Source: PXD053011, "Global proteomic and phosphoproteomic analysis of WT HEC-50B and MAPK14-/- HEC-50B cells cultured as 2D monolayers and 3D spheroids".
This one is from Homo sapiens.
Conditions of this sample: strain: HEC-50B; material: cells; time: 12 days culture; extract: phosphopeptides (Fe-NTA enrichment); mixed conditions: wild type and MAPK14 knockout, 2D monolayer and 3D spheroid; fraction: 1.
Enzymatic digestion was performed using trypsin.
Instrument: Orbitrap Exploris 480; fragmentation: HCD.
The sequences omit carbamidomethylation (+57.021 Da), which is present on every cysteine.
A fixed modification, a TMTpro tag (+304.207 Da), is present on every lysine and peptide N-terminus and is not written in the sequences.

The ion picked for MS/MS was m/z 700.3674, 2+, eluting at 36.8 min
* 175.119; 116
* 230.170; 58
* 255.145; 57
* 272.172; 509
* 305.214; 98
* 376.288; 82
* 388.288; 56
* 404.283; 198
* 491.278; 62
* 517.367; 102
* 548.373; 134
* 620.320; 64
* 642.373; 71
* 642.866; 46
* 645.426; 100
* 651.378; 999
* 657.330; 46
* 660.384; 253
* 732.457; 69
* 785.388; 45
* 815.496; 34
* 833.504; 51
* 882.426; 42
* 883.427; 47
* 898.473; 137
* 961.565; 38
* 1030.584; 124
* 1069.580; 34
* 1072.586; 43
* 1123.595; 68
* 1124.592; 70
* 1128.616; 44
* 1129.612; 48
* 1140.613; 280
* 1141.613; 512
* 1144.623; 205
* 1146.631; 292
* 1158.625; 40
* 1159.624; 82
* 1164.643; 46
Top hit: VLQSTQS(ph)PR (confidence 99%)
Formula: C50[13C]7H100N15[15N]2O21P; Precursor error: +0.7 ppm; Residues whose order the peaks leave open: none
Fragment assignments: 175.119 -> y1, 272.172 -> y2, 404.283 -> b1, 517.367 -> b2, 645.426 -> b3, 732.457 -> b4, 833.504 -> b5, 961.565 -> b6, 255.145 -> y2-NH3, 657.330 -> y6-H3PO4, 785.388 -> y7-H3PO4, 898.473 -> y8-H3PO4, 815.496 -> b5-H2O, 1030.584 -> b7-H3PO4, 376.288 -> a1, 651.378 -> p-H3PO4++, 305.214 -> intact tag